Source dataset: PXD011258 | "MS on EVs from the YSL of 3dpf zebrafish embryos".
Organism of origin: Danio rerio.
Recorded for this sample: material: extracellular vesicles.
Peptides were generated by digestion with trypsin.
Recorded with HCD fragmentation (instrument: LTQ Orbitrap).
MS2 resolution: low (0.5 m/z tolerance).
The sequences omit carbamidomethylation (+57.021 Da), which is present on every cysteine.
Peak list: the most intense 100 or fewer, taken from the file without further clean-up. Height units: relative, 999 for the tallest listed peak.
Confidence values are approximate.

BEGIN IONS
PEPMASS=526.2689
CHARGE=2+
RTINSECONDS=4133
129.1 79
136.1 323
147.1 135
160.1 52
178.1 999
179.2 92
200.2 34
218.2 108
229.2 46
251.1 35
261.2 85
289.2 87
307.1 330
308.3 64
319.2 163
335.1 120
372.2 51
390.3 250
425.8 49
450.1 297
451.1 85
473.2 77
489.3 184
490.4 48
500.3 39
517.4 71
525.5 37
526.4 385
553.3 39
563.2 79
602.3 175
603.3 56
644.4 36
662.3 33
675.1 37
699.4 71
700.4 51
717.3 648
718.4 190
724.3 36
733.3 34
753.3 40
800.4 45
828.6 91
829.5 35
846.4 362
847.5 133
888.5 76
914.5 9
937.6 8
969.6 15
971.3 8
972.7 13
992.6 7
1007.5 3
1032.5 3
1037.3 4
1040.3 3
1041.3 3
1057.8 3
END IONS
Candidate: [Acetyl]-YEDLVATAK
ID confidence: 0.75
Lower-ranked matches: another sequence or form (prob. 0.25)
Measured neutral mass: 1050.523 Da
Ion assignments: y1 147.1, y2 218.2, y3 319.2, y4 390.3, y5 489.3, y6 602.3, y7 717.3, y8 846.4, b2 335.1, b3 450.1, b4 563.2, b5 662.3, b6 733.3, y1-H2O 129.1, y2-H2O 200.2, y4-H2O 372.2, y7-H2O 699.4, b5-H2O 644.4, a1 178.1, a2 307.1, p-H2O(2+) 517.4, imm(Y) 136.1, b3 13C 451.1, y5 13C 490.4, y6 13C 603.3, y7 13C 718.4, y8 13C 847.5